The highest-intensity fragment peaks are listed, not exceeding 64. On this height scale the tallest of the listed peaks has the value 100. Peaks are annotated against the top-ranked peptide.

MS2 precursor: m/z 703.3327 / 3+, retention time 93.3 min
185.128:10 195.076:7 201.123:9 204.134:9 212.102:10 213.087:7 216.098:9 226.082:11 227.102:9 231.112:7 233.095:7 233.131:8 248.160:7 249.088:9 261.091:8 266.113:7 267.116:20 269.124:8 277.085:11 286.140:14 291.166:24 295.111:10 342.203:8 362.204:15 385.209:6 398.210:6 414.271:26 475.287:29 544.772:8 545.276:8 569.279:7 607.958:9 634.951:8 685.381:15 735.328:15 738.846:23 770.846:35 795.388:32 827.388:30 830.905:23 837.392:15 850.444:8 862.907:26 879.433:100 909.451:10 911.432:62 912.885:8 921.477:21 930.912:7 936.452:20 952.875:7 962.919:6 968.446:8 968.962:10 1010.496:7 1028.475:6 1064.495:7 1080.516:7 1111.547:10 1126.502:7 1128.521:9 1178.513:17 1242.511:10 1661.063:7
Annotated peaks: 269.124 -> b3-H2O; 607.958 -> y15^3; 735.328 -> y11^2; 738.846 -> y12-CH4SO^2; 770.846 -> y12^2; 795.388 -> y13-CH4SO^2; 827.388 -> y13^2; 830.905 -> y14-CH4SO^2; 837.392 -> y6-CH4SO; 862.907 -> y14^2; 879.433 -> y15-CH4SO^2; 911.432 -> y15^2; 936.452 -> y16-CH4SO^2; 968.446 -> y16^2; 1178.513 -> y9-CH4SO; 1242.511 -> y9
Proposed peptide: ATNPALAARPEDETYM(+15.99)WR
Confidence: 0.90
Mods: oxidation on M16
Formula: C91H138N26O30S
Monoisotopic mass: 2106.9793 Da
Precursor error: -1.4 ppm
Cleavages seen: 7 of 17
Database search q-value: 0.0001
Protein's organism: Chlorobaculum tepidum
Residues whose order the peaks leave open: A1-T2, A8-R9, P10-R18

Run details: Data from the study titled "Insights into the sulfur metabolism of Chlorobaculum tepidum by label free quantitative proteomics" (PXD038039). The material is from Chlorobaculum tepidum TLS. Proteolysis: trypsin. Fragmentation technique: HCD.